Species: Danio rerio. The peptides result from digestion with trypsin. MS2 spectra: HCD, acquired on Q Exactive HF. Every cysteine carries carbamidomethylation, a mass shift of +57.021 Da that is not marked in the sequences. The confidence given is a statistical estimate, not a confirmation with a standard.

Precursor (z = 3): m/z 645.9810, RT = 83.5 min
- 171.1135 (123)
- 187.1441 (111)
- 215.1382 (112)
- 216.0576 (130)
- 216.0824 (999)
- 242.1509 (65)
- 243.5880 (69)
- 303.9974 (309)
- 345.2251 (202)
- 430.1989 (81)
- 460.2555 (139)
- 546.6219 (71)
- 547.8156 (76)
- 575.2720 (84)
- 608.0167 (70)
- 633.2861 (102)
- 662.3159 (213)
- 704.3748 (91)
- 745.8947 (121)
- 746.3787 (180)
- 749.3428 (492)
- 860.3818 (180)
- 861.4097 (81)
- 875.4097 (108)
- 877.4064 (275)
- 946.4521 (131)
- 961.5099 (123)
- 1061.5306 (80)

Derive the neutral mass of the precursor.
The neutral mass is 1934.921 Da, from (m/z − 1.00728) × 3.

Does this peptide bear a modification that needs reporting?
No, none.

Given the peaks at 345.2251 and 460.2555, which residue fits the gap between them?
Observed difference: 115.0304. Matching residue: aspartate (D). Residue mass: 115.0269.

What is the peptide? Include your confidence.
VAEGEFIEAIQSSDDGLR (confidence 99%)

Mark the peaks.
y7 (749.34) | y8 (877.41) | y6 (662.32) | y3 (345.23) | b7 (746.38) | y8-NH3 (860.38) | y4 (460.26) | b9 (946.45) | b2 (171.11) | b8 (875.41) | b6 (633.29) | y5 (575.27) | y8-H2O 2+ (430.20) | y10 (1061.53) | internal IQ (242.15)

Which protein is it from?
Recoverin 3 (rcvrn3, Q1LUD3), residues 167 to 184.

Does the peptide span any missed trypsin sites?
The peptide contains none.

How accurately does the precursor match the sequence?
Theory gives m/z 645.9813; the error is then -0.5 ppm.

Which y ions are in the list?
y3, y4, y5, y6, y7, y8 and y10.